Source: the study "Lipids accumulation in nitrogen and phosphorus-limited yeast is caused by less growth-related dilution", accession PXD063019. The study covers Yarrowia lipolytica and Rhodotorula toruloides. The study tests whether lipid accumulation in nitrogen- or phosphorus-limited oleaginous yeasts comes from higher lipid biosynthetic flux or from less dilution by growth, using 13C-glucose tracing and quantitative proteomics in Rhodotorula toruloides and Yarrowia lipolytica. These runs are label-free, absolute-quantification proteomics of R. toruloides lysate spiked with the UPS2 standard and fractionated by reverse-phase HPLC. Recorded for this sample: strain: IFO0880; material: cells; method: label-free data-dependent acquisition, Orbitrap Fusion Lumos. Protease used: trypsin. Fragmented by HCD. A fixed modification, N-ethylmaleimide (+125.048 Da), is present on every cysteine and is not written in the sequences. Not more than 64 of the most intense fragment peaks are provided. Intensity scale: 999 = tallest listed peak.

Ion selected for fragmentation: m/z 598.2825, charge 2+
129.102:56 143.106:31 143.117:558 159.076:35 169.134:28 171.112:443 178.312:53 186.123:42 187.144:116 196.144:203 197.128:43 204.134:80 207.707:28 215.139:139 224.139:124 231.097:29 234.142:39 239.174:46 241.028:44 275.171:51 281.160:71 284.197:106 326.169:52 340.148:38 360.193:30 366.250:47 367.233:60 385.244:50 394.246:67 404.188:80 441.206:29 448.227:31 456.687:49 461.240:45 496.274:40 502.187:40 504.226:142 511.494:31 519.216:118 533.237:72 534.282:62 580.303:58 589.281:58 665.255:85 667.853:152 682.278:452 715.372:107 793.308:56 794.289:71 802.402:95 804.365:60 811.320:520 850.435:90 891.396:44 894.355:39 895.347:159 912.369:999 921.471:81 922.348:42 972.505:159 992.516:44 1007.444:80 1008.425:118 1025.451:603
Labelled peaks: 404.188 -> y3, 519.216 -> y4, 682.278 -> y5, 811.320 -> y6, 912.369 -> y7, 456.687 -> y7++, 1025.451 -> y8, 171.112 -> b2, 284.197 -> b3, 385.244 -> b4, 502.187 -> y4-NH3, 665.255 -> y5-NH3, 793.308 -> y6-H2O, 794.289 -> y6-NH3, 894.355 -> y7-H2O, 895.347 -> y7-NH3, 1007.444 -> y8-H2O, 1008.425 -> y8-NH3, 504.226 -> y8-H2O++, 367.233 -> b4-H2O, 496.274 -> b5-H2O, 143.117 -> a2, 589.281 -> precursor-H2O++, 187.144 -> LT-CO internal, 197.128 -> LT-H2O internal, 215.139 -> LT internal, 231.097 -> TE internal
Peptide call: AVLTEYDRDN - high
PTMs: none
Explained intensity: 69%
Bond coverage: 6 of 9
Precursor neutral mass: 1194.550 Da
Order not shown by the fragments: A1-V2, R8-N10